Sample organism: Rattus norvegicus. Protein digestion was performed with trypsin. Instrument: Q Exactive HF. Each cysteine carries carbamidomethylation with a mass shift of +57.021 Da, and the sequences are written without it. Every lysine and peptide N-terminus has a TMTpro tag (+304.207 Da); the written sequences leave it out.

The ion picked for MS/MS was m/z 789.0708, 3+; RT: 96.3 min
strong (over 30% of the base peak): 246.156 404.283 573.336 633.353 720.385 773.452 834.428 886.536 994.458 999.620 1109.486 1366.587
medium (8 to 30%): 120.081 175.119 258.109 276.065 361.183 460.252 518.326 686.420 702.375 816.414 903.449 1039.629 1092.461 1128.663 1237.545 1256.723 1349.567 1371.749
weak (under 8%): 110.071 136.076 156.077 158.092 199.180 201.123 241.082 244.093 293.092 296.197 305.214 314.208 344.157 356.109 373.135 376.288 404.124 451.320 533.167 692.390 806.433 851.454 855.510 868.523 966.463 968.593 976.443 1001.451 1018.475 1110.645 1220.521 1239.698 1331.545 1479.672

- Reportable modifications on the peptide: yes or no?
  Negative.

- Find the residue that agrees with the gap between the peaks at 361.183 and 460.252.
  The peaks are 99.069 apart, matching valine (V) with residue mass 99.068.

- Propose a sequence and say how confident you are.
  {"VNDSNCDQELLSLLVDAR": 0.99}

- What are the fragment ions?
  y(1)-NH3 = 158.092 | y(1) = 175.119 | LS internal = 201.123 | DQ internal = 244.093 | y(2) = 246.156 | QE internal = 258.109 | CD internal = 276.065 | LLS-H2O internal = 296.197 | cleaved tag = 305.214 | LLS internal = 314.208 | y(3)-NH3 = 344.157 | y(3) = 361.183 | DQE internal = 373.135 | a(1) = 376.288 | CDQ internal = 404.124 | b(1) = 404.283 | y(4) = 460.252 | b(2) = 518.326 | CDQE internal = 533.167 | y(5) = 573.336 | b(3) = 633.353 | y(6) = 686.420 | a(4) = 692.390 | b(4)-H2O = 702.375 | b(4) = 720.385 | y(7) = 773.452 | a(5) = 806.433 | b(5)-H2O = 816.414 | b(5) = 834.428 | y(8)-H2O = 868.523 | y(8) = 886.536 | a(6) = 966.463 | b(6)-H2O = 976.443 | b(6) = 994.458 | y(9) = 999.620 | b(7)-NH3 = 1092.461 | b(7) = 1109.486 | y(10)-H2O = 1110.645 | y(10) = 1128.663 | b(8)-NH3 = 1220.521 | b(8) = 1237.545 | y(11)-NH3 = 1239.698 | y(11) = 1256.723 | b(9)-NH3 = 1349.567 | b(9) = 1366.587 | y(12) = 1371.749 | b(10) = 1479.672

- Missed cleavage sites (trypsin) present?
  No missed sites.

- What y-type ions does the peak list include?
  y1, y2, y3, y4, y5, y6, y7, y8, y9, y10, y11 and y12.

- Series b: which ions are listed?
  b1, b2, b3, b4, b5, b6, b7, b8, b9 and b10.